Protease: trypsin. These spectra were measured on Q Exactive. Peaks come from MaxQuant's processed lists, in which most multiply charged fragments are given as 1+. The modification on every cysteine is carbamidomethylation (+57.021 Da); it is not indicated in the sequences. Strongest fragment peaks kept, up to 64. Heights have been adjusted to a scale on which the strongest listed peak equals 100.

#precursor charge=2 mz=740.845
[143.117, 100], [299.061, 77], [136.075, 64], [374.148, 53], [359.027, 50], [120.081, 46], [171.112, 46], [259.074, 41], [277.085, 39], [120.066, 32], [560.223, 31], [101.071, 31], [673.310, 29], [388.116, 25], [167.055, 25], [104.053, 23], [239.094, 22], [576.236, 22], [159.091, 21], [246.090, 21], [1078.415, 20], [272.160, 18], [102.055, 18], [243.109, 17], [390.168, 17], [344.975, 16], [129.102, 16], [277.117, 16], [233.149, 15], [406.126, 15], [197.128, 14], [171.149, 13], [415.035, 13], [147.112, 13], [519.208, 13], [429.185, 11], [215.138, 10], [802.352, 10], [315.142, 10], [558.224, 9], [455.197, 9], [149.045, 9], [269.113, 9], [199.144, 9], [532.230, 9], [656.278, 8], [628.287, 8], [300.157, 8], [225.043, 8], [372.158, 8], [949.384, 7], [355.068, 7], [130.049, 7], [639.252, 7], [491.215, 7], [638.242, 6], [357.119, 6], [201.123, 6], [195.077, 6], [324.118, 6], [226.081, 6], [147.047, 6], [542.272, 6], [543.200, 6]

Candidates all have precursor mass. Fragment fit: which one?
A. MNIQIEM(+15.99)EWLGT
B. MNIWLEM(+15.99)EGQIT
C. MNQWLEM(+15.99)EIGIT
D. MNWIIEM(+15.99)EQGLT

Option C: MNQWLEM(+15.99)EIGIT.

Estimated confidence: very strong
Interpreted peaks: {"374.15": "b3", "120.07": "y1", "560.22": "b4", "101.07": "Q immonium", "673.31": "b5", "388.12": "int EM(+15.99)E-H2O", "104.05": "M immonium", "159.09": "W immonium", "246.09": "b2", "1078.42": "b8", "272.16": "y3-H2O", "102.06": "y1-H2O", "390.17": "int LEM(+15.99)", "233.15": "y2", "406.13": "int EM(+15.99)E", "519.21": "int LEM(+15.99)E", "429.19": "int NQW", "215.14": "y2-H2O", "802.35": "b6", "532.23": "a4", "656.28": "b5-NH3", "300.16": "int EIG", "372.16": "int LEM(+15.99)-H2O", "949.38": "b7", "357.12": "b3-NH3", "542.27": "int NQWL", "543.20": "b4-NH3"}